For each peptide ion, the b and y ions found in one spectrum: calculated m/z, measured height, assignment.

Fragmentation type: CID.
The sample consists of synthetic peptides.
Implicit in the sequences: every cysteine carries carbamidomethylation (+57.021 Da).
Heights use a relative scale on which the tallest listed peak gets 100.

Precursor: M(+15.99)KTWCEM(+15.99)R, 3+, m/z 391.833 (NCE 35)
175.119/9 (y1)
189.096/1 (b3^2)
226.102/2 (y3^2)
276.138/10 (b2)
282.136/13 (b4^2)
306.117/44 (y4^2)
322.154/40 (y2)
362.151/48 (b5^2)
377.185/14 (b3)
399.157/6 (y5^2)
426.673/10 (b6^2)
449.681/23 (y6^2)
451.197/100 (y3)
500.190/6 (b7^2)
513.728/27 (y7^2)
563.265/6 (b4)
611.228/24 (y4)
723.295/1 (b5)
797.307/1 (y5)
852.338/1 (b6)
898.355/1 (y6)

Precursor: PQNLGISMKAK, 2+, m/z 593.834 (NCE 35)
218.150/10 (y2)
226.119/36 (b2)
339.204/5 (y6^2)
340.162/26 (b3)
346.245/5 (y3)
424.257/3 (y8^2)
453.246/25 (b4)
477.285/11 (y4)
481.279/9 (y9^2)
485.263/3 (b9^2)
510.267/7 (b5)
520.781/16 (b10^2)
545.308/21 (y10^2)
564.317/46 (y5)
623.351/14 (b6)
677.401/15 (y6)
710.383/5 (b7)
734.423/79 (y7)
841.424/4 (b8)
847.507/25 (y8)
961.550/100 (y9)
969.519/13 (b9)
1040.556/16 (b10)
1089.609/4 (y10)

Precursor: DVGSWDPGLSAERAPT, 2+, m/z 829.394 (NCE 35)
272.124/1 (b3)
288.155/2 (y3)
359.156/4 (b4)
444.257/7 (y4)
451.241/1 (y9^2)
499.767/6 (y10^2)
545.235/5 (b5)
557.280/1 (y11^2)
573.299/8 (y5)
644.336/12 (y6)
650.320/6 (y12^2)
660.262/30 (b6)
685.820/1 (b13^2)
693.836/5 (y13^2)
721.339/12 (b14^2)
722.347/25 (y14^2)
731.368/33 (y7)
757.315/1 (b7)
769.865/12 (b15^2)
771.881/2 (y15^2)
814.337/2 (b8)
844.452/4 (y8)
901.474/4 (y9)
927.421/23 (b9)
998.527/100 (y10)
1014.453/7 (b10)
1085.490/5 (b11)
1113.553/28 (y11)
1214.532/5 (b12)
1299.633/6 (y12)
1370.634/6 (b13)
1386.665/1 (y13)
1441.671/28 (b14)
1443.686/3 (y14)
1538.723/1 (b15)

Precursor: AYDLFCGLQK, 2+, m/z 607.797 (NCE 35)
235.108/17 (b2)
275.171/7 (y2)
303.157/2 (y5^2)
350.135/53 (b3)
388.255/5 (y3)
433.234/2 (y7^2)
445.277/33 (y4)
463.219/23 (b4)
490.747/8 (y8^2)
572.279/21 (y9^2)
752.376/100 (y6)
770.318/24 (b6)
827.339/5 (b7)
865.460/32 (y7)
940.423/21 (b8)
980.487/65 (y8)
1068.482/30 (b9)

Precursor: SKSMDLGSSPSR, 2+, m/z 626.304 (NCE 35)
216.134/18 (b2)
262.151/1 (y2)
295.648/1 (y6^2)
303.166/5 (b3)
331.663/1 (b6^2)
352.190/1 (y7^2)
359.204/10 (y3)
360.173/1 (b7^2)
434.207/6 (b4)
446.236/15 (y4)
447.205/4 (b9^2)
475.224/1 (y9^2)
518.740/1 (y10^2)
533.268/12 (y5)
539.248/1 (b11^2)
549.234/34 (b5)
582.788/6 (y11^2)
590.289/62 (y6)
662.318/20 (b6)
703.373/57 (y7)
719.339/6 (b7)
806.371/8 (b8)
818.400/31 (y8)
893.403/6 (b9)
949.441/26 (y9)
990.456/1 (b10)
1036.473/100 (y10)
1077.488/2 (b11)
1164.568/1 (y11)